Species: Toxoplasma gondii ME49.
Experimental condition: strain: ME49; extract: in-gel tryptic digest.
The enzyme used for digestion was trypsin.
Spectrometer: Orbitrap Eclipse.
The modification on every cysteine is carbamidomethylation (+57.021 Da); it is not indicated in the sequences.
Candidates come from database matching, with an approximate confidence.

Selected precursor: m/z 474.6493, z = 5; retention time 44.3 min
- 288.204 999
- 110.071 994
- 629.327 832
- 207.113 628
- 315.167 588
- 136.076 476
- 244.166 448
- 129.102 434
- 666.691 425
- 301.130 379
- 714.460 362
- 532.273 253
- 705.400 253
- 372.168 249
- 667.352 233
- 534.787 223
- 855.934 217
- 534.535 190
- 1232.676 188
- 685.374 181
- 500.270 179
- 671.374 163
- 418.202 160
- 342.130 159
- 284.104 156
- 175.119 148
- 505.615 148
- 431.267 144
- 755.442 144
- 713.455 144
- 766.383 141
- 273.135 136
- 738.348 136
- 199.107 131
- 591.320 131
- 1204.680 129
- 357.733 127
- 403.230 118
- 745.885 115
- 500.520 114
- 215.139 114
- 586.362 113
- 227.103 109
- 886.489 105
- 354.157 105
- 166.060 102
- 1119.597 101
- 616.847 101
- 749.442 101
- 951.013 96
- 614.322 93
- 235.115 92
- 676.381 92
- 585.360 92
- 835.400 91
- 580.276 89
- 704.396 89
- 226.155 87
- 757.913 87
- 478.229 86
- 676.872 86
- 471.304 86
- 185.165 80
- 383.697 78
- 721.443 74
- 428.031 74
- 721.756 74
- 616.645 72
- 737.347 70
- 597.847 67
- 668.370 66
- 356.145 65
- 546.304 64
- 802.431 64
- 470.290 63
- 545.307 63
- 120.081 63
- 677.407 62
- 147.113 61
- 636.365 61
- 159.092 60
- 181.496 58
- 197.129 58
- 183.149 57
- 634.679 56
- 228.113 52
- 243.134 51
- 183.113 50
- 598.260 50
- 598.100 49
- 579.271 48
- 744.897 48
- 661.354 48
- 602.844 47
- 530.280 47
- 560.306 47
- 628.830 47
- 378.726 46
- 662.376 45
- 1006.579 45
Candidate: AYHPEEKPRPVWIHPEDLR
Conf.: 0.99
Lower-ranked matches: nothing close
Modified residues: none
Explained intensity: 53%
Bonds covered: 11 of 18
From protein: DnaJ family Sec63 protein (TGME49_260630, S8F1F1)
Residues: 571-589
Species: Toxoplasma gondii
Precursor neutral mass: 2368.210 Da
Residues the ladder does not order: A1-H3, E6-K7, P8-W12
Identified fragments: 288.204 -> y2 | 110.071 -> H immonium | 629.327 -> y5 | 207.113 -> a2 | 315.167 -> y5^2+ | 136.076 -> Y immonium | 666.691 -> y16^3+ | 301.130 -> int YH | 532.273 -> y4 | 372.168 -> b3 | 342.130 -> int PED | 175.119 -> y1 | 505.615 -> y12^3+ | 766.383 -> y6 | 273.135 -> int YH-28 | 199.107 -> int PE-28 | 591.320 -> y14^3+ | 403.230 -> y3 | 745.885 -> b12^2+ | 227.103 -> int PE | 886.489 -> y14^2+ | 354.157 -> b3-18 | 749.442 -> int PRPVWI | 951.013 -> y15^2+ | 235.115 -> b4^2+ | 226.155 -> int KP | 757.913 -> y12^2+ | 383.697 -> y6^2+ | 356.145 -> int PEE | 802.431 -> b13^2+ | 636.365 -> int PRPVW | 159.092 -> W immonium | 197.129 -> int PV | 598.260 -> b5
Another precursor seems to contribute: SFKDILPK/2 at m/z 474.28, with 147.113 -> y1 | 244.166 -> y2 | 478.229 -> b4 | 585.360 -> y5 | 704.396 -> b6 | 713.455 -> y6